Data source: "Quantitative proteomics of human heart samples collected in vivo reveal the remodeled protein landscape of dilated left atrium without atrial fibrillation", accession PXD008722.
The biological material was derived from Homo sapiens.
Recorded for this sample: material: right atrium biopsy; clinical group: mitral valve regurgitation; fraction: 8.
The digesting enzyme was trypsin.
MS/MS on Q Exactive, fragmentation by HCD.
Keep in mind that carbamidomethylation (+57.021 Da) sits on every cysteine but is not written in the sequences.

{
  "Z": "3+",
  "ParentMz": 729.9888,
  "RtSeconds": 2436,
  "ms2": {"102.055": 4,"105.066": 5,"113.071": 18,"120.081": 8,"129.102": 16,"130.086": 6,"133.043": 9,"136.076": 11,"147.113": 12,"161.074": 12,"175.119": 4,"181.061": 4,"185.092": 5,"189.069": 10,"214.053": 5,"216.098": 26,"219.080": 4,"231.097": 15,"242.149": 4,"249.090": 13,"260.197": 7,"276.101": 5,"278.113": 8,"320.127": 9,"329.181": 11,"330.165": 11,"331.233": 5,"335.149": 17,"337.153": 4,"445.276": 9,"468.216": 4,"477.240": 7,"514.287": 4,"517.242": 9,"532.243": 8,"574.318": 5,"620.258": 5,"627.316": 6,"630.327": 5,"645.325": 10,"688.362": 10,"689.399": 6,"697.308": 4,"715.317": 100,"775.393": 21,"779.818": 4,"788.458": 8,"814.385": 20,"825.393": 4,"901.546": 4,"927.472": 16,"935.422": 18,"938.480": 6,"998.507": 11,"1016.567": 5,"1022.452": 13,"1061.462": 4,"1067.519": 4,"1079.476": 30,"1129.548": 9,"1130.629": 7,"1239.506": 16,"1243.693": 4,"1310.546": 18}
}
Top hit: GMSQLITM[Oxidation]ACGSCSNENALK
Match confidence: 0.99
Elemental formula: C85H146N26O33S4; Error: +0.8 ppm; Intensity explained: 41%; Cleavages seen: 16 of 19; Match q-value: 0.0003; From protein: 4-aminobutyrate aminotransferase, mitochondrial (ABAT, P80404); Organism: Homo sapiens
Matched peaks:
y10 1079.48
y7 775.39
y12 1310.55
y8 935.42
y11 1239.51
y1-H2O 129.10
y9 1022.45
y1 147.11
a2 161.07
int SQL 329.18
b2 189.07
y6 688.36
immonium C(cam) 133.04
b5 517.24
int TM[Oxidation]A 320.13
y4 445.28
y2 260.20
y1-NH3 130.09
b6 630.33
y5 574.32
y3 331.23
b3 276.10
y11++ 620.26
y10-H2O 1061.46
y14++ 779.82
y8++ 468.22
immonium E 102.06